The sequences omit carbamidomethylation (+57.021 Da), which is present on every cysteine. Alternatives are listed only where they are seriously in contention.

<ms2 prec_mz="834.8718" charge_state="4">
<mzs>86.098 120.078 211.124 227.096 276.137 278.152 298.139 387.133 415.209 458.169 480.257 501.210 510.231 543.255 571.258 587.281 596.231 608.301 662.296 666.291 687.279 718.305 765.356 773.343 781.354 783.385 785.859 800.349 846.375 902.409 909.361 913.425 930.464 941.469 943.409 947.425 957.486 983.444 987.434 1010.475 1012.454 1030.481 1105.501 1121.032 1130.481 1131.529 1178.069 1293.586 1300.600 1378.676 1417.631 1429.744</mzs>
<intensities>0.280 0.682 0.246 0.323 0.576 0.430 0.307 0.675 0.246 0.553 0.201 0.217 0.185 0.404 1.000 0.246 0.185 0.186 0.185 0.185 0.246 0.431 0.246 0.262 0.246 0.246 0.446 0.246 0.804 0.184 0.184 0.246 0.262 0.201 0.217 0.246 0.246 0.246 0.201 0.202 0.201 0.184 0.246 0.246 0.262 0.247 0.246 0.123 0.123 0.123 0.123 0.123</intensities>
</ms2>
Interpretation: CPEALFQPCFLGM(+15.99)ESCGIHETTFNSIM(+15.99)K
Certainty: 85%
Modified residues: oxidation on M13 and oxidation on M27; Formula: C143H218N36O46S5; Explained intensity: 39%; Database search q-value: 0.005; Precursor neutral mass: 3335.458 Da
Peak identities: b5+ = 571.258 | b7+ = 846.375 | imm F = 120.078 | b3+ = 387.133 | y2-H2O+ = 276.137 | b4+ = 458.169 | a5+ = 543.255 | PEA internal = 298.139 | imm L/I = 86.098 | y8+ = 957.486 | y17++ = 987.434 | y5+ = 608.301

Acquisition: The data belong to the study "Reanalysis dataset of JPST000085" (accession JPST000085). Taxonomy: Homo sapiens. Sample details: strain: 585A1 induced pluripotent stem cell line; material: cells. Digest: trypsin. MS used: TripleTOF 5600.